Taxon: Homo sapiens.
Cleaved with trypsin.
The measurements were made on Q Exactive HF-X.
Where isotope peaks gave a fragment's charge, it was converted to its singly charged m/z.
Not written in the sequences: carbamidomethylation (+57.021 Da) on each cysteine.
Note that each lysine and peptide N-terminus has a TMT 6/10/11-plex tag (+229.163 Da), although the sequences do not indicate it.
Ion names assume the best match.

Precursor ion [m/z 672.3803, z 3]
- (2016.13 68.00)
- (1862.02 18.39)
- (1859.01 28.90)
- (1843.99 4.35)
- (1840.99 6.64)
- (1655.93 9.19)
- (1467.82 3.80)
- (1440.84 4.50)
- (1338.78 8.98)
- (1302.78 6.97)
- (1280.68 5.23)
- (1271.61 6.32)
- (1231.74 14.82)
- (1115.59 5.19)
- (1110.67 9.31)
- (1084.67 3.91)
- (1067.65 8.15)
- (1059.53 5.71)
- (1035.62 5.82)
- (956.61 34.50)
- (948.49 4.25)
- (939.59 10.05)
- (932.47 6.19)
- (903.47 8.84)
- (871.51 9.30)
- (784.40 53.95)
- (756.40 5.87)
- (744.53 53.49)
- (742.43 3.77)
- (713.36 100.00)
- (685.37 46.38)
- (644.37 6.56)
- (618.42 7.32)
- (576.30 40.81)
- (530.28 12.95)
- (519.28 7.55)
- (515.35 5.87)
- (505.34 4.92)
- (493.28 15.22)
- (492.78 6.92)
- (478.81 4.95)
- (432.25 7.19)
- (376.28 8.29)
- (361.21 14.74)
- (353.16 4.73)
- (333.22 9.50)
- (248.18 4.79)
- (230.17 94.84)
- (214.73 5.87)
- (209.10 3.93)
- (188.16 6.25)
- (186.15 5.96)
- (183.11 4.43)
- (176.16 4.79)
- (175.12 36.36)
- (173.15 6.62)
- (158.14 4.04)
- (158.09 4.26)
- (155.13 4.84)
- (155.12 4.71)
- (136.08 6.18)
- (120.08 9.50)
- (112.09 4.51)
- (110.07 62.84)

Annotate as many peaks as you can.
{"y1": 175.12, "y4": 744.53, "y6": 956.61, "y6²⁺": 478.81, "y7": 1084.67, "y8": 1231.74, "y9": 1302.78, "b1": 361.21, "b2": 432.25, "b3": 519.28, "b4": 576.30, "b5": 713.36, "b6": 784.40, "b8": 1059.53, "b10": 1271.61, "y1-NH3": 158.09, "y2-NH3": 515.35, "y6-NH3": 939.59, "y7-NH3": 1067.65, "a1": 333.22, "a5": 685.37, "a6": 756.40, "int(HA)": 209.10, "int(ASGH)": 353.16, "imm H": 110.07, "imm R-NH3": 112.09, "imm F": 120.08, "cleaved tag": 230.17}

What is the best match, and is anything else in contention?
MASGHAFQPDLVKR, 99%

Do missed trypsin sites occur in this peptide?
1, located after K13.